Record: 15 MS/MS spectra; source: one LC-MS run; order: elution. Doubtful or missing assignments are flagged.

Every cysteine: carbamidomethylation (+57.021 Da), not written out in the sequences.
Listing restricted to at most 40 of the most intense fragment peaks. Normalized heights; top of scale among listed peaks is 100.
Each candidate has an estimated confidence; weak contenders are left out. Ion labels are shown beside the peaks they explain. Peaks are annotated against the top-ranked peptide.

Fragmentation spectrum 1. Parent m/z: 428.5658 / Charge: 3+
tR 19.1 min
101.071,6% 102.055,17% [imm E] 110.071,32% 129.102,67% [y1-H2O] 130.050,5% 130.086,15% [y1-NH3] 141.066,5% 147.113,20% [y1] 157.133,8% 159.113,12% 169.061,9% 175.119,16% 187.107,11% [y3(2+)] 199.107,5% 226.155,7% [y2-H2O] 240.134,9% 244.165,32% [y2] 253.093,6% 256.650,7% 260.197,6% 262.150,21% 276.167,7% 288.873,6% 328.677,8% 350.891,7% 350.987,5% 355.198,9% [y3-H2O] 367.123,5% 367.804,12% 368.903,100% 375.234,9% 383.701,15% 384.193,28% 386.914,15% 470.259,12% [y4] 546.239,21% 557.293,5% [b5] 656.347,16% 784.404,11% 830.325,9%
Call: KALEDEKPEPK (99%)
Chemical formula: C56H94N14O20
Monoisotopic mass: 1282.6769 Da

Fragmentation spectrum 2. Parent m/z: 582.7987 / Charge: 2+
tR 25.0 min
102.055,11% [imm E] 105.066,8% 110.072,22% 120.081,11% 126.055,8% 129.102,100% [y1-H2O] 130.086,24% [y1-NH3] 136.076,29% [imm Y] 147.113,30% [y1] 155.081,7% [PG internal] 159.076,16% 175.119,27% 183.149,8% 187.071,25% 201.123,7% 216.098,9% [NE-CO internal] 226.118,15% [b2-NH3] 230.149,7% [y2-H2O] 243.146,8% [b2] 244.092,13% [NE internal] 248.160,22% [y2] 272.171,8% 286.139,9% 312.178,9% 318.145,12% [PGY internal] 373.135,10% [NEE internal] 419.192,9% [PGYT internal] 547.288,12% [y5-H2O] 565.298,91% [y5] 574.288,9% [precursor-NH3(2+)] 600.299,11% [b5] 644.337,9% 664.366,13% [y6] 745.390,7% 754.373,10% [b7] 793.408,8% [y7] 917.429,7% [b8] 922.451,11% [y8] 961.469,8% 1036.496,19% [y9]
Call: KNEEVPGYTK (99%)
Chemical formula: C51H81N13O18
Monoisotopic mass: 1163.5823 Da

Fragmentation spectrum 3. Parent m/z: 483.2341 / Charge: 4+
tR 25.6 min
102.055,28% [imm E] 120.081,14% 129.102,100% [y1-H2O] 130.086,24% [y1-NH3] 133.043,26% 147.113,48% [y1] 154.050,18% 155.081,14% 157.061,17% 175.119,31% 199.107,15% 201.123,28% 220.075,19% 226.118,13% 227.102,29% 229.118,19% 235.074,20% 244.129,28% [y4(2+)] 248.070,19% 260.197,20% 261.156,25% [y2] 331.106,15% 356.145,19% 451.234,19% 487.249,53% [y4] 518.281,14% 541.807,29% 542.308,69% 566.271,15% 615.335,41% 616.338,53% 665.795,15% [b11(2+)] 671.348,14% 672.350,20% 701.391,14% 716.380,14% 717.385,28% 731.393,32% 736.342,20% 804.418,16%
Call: KETKPEPM[Oxidation]EEDLPENK (90%)
Chemical formula: C81H132N20O32S
Monoisotopic mass: 1928.9037 Da

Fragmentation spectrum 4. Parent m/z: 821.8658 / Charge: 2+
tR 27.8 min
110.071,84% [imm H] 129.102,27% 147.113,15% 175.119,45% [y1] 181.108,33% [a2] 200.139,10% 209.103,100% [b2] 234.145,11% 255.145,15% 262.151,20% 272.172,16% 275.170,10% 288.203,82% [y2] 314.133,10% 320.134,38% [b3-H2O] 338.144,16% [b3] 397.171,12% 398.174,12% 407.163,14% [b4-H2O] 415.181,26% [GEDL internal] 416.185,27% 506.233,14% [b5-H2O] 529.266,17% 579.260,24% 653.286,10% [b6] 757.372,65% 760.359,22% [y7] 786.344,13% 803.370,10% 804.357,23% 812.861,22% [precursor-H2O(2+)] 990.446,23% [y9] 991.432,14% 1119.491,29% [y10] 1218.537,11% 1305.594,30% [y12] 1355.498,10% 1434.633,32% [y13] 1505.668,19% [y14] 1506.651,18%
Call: HAESVETEGNGEDLR (99%)
Chemical formula: C65H103N21O29
Monoisotopic mass: 1641.7231 Da

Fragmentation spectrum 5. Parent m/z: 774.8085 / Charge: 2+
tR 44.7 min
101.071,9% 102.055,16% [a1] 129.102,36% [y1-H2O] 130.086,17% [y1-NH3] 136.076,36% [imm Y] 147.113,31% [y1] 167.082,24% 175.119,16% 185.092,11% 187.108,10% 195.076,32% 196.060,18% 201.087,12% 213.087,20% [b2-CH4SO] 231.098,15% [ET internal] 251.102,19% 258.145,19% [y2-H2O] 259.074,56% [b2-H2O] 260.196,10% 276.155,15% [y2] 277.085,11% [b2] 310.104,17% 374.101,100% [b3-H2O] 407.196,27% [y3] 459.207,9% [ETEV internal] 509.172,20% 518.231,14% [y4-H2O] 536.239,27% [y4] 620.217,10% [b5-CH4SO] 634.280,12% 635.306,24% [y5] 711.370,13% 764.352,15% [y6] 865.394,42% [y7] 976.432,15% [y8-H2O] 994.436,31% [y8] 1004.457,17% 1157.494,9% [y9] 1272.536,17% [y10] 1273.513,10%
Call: EM[Oxidation]DYETEVEMEK (99%)
Chemical formula: C63H97N13O28S2
Monoisotopic mass: 1547.6007 Da

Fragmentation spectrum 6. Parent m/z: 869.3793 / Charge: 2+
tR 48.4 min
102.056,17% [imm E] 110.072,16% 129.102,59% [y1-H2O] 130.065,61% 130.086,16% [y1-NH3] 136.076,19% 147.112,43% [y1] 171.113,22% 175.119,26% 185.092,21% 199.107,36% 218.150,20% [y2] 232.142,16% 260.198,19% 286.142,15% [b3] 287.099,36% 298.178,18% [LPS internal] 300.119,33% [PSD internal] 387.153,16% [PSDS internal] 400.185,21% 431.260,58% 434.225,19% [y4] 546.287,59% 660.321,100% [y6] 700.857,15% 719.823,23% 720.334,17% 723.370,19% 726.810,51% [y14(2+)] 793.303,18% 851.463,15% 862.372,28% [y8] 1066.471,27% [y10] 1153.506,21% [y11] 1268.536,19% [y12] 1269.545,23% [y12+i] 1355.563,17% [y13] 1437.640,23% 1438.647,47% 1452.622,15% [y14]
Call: GDLPSDSGFSDPESEAK (99%)
Chemical formula: C72H108N18O32
Monoisotopic mass: 1736.7377 Da

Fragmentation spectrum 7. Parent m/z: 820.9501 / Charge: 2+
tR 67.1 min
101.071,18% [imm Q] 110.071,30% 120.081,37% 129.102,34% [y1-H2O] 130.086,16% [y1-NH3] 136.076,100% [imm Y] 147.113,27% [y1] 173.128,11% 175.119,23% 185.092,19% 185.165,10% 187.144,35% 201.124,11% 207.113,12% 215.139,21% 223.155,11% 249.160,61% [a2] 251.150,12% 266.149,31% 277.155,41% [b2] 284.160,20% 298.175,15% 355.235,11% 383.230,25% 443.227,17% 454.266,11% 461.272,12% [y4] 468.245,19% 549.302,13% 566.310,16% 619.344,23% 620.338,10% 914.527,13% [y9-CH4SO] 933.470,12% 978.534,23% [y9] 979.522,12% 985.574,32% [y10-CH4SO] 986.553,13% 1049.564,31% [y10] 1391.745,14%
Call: YITTIAGVM[Oxidation]TLSQVK (90%)
Chemical formula: C73H125N17O23S
Monoisotopic mass: 1639.8855 Da

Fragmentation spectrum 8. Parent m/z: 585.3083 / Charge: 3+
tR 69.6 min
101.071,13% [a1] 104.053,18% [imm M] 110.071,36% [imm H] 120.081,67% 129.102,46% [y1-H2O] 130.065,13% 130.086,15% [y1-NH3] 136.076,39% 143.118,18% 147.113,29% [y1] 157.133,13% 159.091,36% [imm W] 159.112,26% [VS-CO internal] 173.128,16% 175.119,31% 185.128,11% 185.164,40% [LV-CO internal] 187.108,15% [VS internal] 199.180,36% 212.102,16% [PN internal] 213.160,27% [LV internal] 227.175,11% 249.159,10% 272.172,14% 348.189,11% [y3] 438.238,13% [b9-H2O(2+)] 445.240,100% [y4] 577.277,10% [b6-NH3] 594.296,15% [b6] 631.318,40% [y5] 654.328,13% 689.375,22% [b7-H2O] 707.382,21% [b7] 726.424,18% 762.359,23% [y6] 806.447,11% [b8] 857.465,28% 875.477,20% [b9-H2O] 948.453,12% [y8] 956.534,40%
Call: QLHAGSLVSVMWPNSK (99%)
Chemical formula: C78H124N22O22S
Monoisotopic mass: 1752.8981 Da

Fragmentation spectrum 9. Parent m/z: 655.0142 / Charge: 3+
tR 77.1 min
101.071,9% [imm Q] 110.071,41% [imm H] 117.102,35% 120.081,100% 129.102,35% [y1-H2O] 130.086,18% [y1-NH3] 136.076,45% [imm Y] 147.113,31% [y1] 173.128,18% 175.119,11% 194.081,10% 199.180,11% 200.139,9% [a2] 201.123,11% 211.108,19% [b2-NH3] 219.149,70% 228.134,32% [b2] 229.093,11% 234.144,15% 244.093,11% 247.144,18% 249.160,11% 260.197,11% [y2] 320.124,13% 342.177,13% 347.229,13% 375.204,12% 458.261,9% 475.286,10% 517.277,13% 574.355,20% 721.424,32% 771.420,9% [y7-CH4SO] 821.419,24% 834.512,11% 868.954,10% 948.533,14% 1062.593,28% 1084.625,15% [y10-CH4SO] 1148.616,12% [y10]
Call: VQSSYLHSLLEM[Oxidation]GELLK (90%)
Chemical formula: C87H143N21O28S
Monoisotopic mass: 1962.0132 Da

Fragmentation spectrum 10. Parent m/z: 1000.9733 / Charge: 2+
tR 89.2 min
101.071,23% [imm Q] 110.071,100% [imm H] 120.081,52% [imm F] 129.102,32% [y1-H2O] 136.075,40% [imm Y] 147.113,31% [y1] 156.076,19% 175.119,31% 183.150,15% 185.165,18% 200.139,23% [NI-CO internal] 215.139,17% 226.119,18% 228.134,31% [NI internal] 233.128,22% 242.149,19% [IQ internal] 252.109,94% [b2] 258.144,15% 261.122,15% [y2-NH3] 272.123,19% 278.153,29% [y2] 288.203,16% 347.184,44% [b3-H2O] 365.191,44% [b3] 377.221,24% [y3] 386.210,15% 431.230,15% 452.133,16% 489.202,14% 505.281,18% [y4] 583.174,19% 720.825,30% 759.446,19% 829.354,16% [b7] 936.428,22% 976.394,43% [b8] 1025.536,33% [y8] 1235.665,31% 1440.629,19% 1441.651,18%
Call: HNIMDFAM[Oxidation]PYFIQVMK (95%)
Chemical formula: C92H137N21O23S3
Monoisotopic mass: 1999.9358 Da

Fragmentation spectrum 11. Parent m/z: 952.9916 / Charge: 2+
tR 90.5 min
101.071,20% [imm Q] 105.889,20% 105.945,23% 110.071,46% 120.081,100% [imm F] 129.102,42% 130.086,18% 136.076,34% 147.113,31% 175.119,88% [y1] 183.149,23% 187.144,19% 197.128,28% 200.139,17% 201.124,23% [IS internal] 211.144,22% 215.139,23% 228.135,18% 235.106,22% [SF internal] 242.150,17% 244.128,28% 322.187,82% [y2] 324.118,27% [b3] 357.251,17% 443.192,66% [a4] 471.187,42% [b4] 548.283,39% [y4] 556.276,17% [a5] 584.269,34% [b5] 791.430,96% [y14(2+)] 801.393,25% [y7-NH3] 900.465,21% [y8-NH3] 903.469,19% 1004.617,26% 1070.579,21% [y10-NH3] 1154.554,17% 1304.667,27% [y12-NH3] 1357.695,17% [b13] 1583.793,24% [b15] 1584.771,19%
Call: [Gln->pyro-Glu]-QPDFISFGLVGGRPEFR (90%)
Chemical formula: C89H129N23O24
Monoisotopic mass: 1903.9581 Da

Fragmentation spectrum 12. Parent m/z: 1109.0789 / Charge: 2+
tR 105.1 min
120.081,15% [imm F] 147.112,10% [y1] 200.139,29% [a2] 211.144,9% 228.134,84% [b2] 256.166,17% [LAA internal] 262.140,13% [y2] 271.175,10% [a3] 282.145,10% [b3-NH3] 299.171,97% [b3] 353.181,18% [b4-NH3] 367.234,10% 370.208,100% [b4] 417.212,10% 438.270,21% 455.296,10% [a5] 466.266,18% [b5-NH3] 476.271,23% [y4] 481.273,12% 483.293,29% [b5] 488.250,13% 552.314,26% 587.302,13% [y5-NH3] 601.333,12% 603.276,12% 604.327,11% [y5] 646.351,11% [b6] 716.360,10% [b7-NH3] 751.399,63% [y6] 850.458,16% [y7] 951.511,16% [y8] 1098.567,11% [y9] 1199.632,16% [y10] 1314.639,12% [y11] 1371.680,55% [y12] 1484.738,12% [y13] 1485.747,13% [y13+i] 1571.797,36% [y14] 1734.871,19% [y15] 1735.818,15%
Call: NLAALYSIGDTFTVFQTLDK (99%)
Chemical formula: C102H157N23O32
Monoisotopic mass: 2216.1365 Da

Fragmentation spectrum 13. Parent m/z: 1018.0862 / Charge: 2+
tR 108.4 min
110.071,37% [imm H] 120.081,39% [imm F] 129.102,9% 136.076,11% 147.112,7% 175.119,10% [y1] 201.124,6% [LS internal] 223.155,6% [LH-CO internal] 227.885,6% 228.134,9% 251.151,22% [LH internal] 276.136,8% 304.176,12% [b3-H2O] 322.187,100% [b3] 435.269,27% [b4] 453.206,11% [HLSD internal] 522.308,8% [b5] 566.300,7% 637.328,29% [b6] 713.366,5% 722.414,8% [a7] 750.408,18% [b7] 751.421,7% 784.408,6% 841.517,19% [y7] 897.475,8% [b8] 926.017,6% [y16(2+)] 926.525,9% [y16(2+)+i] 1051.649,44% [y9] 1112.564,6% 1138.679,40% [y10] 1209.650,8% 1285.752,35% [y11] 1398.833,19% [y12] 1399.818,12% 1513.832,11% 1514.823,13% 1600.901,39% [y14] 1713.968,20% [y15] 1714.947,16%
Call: ALHLSDLFSPLPILELTR (99%)
Chemical formula: C95H155N23O26
Monoisotopic mass: 2034.1514 Da

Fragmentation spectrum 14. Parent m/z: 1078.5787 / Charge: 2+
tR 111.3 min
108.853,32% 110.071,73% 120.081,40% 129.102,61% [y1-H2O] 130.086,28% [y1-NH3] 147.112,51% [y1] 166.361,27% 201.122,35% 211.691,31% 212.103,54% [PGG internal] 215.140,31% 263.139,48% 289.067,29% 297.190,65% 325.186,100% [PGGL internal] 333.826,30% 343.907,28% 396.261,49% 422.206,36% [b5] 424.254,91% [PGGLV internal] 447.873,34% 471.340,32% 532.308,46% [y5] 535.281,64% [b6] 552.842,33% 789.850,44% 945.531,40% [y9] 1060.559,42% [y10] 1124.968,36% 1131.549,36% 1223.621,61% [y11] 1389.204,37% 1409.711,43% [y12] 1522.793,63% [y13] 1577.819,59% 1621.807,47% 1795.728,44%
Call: [Gln->pyro-Glu]-QVPGGLVLWYDSVVQSGQLK (90%)
Chemical formula: C100H154N24O29
Monoisotopic mass: 2155.1314 Da

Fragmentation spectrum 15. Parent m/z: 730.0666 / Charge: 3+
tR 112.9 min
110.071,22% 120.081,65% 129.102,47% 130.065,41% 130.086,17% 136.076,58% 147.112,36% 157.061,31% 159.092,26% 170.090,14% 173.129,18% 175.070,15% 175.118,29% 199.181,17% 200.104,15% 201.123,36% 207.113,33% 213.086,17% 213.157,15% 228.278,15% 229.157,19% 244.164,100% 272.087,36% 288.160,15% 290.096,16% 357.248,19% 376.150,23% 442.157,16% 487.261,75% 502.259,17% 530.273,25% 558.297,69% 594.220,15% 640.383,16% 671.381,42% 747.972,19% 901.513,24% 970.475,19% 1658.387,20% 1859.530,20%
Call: unassigned

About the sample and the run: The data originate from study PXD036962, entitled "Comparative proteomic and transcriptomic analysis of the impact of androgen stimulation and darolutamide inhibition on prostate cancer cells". The sample material stems from Homo sapiens. VCaP cells lysed in 5% SDS, trypsin digestion (S-trap), high-pH reverse phase fractionation into 6 fractions, 2 h nanoLC-MS/MS on Q Exactive Plus, label-free quantification with MaxQuant. The digesting enzyme was trypsin. Instrument: Q Exactive Plus; fragmentation: HCD.